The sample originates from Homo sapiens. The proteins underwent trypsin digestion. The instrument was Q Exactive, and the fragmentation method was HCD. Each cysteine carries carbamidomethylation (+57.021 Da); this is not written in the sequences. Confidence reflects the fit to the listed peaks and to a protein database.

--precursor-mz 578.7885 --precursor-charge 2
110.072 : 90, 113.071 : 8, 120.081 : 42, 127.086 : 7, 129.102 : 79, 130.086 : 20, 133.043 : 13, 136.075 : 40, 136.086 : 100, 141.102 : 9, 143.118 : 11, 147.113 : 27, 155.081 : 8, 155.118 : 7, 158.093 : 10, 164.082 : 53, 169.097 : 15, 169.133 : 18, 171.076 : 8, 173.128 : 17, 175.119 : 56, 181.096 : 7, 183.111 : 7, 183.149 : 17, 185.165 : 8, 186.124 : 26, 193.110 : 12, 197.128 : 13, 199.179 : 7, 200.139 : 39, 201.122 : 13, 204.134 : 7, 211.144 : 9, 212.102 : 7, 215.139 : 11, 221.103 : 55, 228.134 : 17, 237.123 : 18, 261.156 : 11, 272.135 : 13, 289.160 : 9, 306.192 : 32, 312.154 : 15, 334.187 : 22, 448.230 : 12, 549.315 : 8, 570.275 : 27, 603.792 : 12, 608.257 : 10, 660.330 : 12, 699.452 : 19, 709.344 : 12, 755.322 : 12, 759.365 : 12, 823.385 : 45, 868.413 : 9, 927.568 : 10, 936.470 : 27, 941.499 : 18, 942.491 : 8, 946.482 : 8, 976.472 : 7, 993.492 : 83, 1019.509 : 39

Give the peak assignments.
| m/z | ion |
|---|---|
| 175.119 | y1 +R |
| 289.160 | y2 +N |
| 549.315 | y4 +FI |
| 709.344 | y5 +C |
| 823.385 | y6 +N |
| 936.470 | y7 +I |
| 993.492 | y8 +G |
| 164.082 | b1 +[Delta:H(2)C(2)]-H |
| 221.103 | b2 +G |
| 334.187 | b3 +I |
| 448.230 | b4 +N |
| 608.257 | b5 +C |
| 755.322 | b6 +F |
| 868.413 | b7 +I |
| 158.093 | y1-NH3 |
| 272.135 | y2-NH3 |
| 976.472 | y8-NH3 |
| 136.086 | a1 |
| 193.110 | a2 |
| 306.192 | a3 |
| 570.275 | p-NH3++ |
| 200.139 | internal IN-CO |
| 228.134 | internal IN |
| 110.072 | imm(H) |
| 120.081 | imm(F) |
| 133.043 | imm(C(cam)) |

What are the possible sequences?
[Delta:H(2)C(2)]-HGINCFINR - 0.85

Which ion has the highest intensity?
m/z 136.086 corresponds to a1, i.e. the first residue (H), charge 1+, minus CO.

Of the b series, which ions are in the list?
b1, b2, b3, b4, b5, b6 and b7.

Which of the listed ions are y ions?
y1, y2, y4, y5, y6, y7 and y8.